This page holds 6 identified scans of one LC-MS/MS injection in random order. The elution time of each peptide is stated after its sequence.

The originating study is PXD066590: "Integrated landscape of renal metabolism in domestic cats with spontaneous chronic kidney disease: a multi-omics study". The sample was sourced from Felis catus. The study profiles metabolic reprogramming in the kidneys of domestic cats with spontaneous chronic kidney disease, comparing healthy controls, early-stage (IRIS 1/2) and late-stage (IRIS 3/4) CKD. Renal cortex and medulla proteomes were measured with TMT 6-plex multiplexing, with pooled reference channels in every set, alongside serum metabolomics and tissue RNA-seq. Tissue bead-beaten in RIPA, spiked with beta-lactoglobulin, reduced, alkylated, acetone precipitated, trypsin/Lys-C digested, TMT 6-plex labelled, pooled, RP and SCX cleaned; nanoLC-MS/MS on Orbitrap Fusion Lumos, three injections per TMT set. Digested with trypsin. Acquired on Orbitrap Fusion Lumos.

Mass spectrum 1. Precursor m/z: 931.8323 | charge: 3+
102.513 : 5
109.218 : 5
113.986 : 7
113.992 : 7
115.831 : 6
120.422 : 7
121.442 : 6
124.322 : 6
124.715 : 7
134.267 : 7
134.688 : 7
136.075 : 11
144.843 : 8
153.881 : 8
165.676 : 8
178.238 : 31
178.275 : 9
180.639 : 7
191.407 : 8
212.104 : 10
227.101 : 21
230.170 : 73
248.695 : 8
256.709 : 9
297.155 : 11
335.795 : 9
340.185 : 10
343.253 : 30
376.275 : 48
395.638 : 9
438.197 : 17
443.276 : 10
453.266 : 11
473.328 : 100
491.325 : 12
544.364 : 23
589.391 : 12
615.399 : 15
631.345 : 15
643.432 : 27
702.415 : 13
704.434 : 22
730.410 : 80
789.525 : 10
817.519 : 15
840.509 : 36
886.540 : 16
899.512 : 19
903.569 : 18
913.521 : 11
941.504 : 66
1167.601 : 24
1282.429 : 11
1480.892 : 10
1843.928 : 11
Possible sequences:
1) [TMT6plex]-LQC[Carbamidomethyl]VPNPELLQTEDSPQAAPK[TMT6plex] 99%
Marked peaks:
y(1): 376.275
y(2): 473.328
y(3): 544.364
y(4): 615.399
y(6): 840.509
b(1): 343.253
b(3): 631.345
b(4): 730.410
b(6): 941.504
b(8): 1167.601
a(4): 702.415
internal-PN: 212.104
internal-PE: 227.101
internal-PQA: 297.155
internal-PEL: 340.185
internal-PNPE: 438.197
internal-PELL: 453.266
tag ion: 230.170
Recorded at 124.8 min

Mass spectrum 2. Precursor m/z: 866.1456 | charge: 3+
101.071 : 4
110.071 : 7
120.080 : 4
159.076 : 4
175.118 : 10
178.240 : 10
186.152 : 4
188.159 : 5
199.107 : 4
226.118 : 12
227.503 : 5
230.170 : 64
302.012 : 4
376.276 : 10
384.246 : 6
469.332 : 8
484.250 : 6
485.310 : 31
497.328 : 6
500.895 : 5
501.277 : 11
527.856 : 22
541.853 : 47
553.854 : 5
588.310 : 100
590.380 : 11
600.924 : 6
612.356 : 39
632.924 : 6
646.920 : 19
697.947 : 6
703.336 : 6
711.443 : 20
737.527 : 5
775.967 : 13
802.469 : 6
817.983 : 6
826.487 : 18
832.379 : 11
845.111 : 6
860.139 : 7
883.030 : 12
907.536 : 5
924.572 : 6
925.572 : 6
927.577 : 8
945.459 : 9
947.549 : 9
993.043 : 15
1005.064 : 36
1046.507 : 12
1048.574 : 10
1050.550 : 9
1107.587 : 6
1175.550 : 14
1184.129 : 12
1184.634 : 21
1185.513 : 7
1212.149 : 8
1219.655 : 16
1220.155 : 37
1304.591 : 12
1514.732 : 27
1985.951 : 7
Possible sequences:
1) [TMT6plex]-PGIDK[TMT6plex]LPIEETLEDSPQTR 99%
Marked peaks:
y(1): 175.118
y(4): 501.277
y(5): 588.310
y(6): 703.336
y(7): 832.379
y(8): 945.459
y(9): 1046.507
y(10): 1175.550
y(11): 1304.591
y(13): 1514.732
y(15)^2: 993.043
y(16)^2: 1050.550
b(2): 384.246
b(3): 497.328
b(4): 612.356
b(5)^2: 485.310
b(6)^2: 541.853
b(7)^2: 590.380
b(8)^2: 646.920
b(9)^2: 711.443
b(10)^2: 775.967
b(11)^2: 826.487
b(12)^2: 883.030
b(13)^2: 947.549
b(14)^2: 1005.064
b(15)^2: 1048.574
y(4)-17: 484.250
b(11)-17^2: 817.983
a(3): 469.332
prec-18^3: 860.139
internal-PQ: 226.118
Imm-Q: 101.071
tag ion: 230.170
Recorded at 122.6 min

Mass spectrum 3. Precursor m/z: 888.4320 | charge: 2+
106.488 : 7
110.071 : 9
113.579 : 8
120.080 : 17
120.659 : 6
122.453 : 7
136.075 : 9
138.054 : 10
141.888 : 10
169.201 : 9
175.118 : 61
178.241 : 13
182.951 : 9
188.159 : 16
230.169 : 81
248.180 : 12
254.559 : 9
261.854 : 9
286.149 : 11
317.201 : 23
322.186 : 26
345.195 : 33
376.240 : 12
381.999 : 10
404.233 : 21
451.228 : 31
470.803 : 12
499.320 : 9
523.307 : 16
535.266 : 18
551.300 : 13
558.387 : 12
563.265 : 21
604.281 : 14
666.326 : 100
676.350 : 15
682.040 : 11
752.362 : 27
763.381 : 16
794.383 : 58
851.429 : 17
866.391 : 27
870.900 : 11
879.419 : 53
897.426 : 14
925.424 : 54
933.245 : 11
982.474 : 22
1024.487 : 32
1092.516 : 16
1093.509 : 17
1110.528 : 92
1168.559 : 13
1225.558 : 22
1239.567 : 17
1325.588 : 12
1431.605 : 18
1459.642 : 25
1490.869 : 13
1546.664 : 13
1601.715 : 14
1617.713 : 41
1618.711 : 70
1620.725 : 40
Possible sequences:
1) [TMT6plex]-SSFDQMVSGASFQR 99%
Marked peaks:
y(1): 175.118
y(7): 752.362
y(8): 851.429
y(9): 982.474
y(10): 1110.528
y(11): 1225.558
y(13): 1459.642
b(1): 317.201
b(2): 404.233
b(3): 551.300
b(4): 666.326
b(5): 794.383
b(6): 925.424
b(7): 1024.487
b(9): 1168.559
b(10): 1239.567
b(13): 1601.715
y(2)-17: 286.149
y(10)-18: 1092.516
y(11)-18^2: 604.281
b(8)-18: 1093.509
a(2): 376.240
a(3): 523.307
a(6): 897.426
prec-18^2: 879.419
Imm-F: 120.080
tag ion: 230.169
Recorded at 109.1 min

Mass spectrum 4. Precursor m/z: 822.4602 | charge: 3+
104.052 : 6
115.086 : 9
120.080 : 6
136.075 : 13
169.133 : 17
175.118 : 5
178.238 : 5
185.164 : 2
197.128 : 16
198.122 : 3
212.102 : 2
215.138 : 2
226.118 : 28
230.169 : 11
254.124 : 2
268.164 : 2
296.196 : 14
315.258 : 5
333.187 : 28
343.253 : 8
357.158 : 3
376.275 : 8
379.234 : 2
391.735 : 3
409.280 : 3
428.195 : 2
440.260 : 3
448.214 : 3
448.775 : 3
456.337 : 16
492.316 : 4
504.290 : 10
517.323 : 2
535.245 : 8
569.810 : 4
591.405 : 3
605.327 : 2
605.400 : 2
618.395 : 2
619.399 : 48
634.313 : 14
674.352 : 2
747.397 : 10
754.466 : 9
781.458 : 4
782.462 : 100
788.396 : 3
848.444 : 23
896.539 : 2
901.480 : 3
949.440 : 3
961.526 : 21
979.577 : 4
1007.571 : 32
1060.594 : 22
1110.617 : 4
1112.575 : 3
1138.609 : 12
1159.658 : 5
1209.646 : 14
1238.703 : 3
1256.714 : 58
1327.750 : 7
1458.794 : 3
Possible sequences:
1) [TMT6plex]-IIYYPQMAPVVITLVSDGTR 99%
Marked peaks:
y(1): 175.118
y(3): 333.187
y(4): 448.214
y(5): 535.245
y(6): 634.313
y(7): 747.397
y(8): 848.444
y(9): 961.526
y(10): 1060.594
y(11): 1159.658
y(12): 1256.714
y(13): 1327.750
y(14): 1458.794
b(1): 343.253
b(2): 456.337
b(3): 619.399
b(4): 782.462
b(6): 1007.571
b(7): 1138.609
b(8): 1209.646
y(12)-18: 1238.703
a(1): 315.258
a(3): 591.405
a(4): 754.466
a(6): 979.577
a(7): 1110.617
internal-PV-28: 169.133
internal-PV: 197.128
internal-PQ-28: 198.122
internal-IT: 215.138
internal-PQ: 226.118
internal-APV: 268.164
internal-PVV: 296.196
internal-PQM: 357.158
internal-PVVI: 409.280
internal-PQMA: 428.195
Imm-M: 104.052
Imm-Y: 136.075
tag ion: 230.169
Recorded at 161.8 min

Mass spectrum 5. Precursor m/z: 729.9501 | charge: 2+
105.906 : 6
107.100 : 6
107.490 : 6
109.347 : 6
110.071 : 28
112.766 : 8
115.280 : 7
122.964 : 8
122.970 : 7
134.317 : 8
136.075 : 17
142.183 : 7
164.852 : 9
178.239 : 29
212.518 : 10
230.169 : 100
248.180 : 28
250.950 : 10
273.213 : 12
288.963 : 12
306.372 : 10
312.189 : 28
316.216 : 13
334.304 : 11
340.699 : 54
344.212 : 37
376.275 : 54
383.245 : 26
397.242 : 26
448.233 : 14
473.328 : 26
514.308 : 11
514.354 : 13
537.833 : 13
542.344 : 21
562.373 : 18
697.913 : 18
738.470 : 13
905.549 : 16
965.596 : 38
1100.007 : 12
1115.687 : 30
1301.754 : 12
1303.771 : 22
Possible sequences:
1) [TMT6plex]-NPLTLESVK[TMT6plex] 95%
Marked peaks:
y(1): 376.275
y(3): 562.373
y(6): 905.549
y(8): 1115.687
b(1): 344.212
a(1): 316.216
tag ion: 230.169
Recorded at 97.9 min

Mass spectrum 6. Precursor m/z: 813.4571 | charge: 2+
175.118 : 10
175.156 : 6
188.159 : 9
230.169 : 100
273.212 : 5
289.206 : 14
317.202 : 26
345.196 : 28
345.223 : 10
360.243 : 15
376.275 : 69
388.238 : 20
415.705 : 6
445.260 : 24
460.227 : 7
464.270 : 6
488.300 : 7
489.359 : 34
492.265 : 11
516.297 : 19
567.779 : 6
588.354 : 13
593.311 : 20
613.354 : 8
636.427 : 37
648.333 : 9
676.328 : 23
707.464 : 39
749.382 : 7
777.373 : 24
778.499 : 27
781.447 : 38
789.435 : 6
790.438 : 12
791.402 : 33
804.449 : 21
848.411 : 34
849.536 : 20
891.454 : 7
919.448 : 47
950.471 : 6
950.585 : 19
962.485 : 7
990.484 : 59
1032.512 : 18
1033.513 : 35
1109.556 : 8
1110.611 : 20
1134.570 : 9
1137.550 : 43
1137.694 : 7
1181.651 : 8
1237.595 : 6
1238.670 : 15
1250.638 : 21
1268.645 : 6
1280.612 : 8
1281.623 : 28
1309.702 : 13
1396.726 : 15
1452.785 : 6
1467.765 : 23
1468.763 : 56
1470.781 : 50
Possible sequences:
1) [TMT6plex]-SAGAC[Carbamidomethyl]TAAAFLK[TMT6plex] 99%
Marked peaks:
y(1): 376.275
y(2): 489.359
y(3): 636.427
y(4): 707.464
y(5): 778.499
y(6): 849.536
y(7): 950.585
y(8): 1110.611
y(9): 1181.651
y(10): 1238.670
y(11): 1309.702
b(1): 317.202
b(2): 388.238
b(3): 445.260
b(4): 516.297
b(5): 676.328
b(6): 777.373
b(7): 848.411
b(8): 919.448
b(9): 990.484
b(10): 1137.550
b(11): 1250.638
a(1): 289.206
a(2): 360.243
a(4): 488.300
a(5): 648.333
a(6): 749.382
a(8): 891.454
a(9): 962.485
a(10): 1109.556
prec-18^2: 804.449
tag ion: 230.169
Recorded at 91.6 min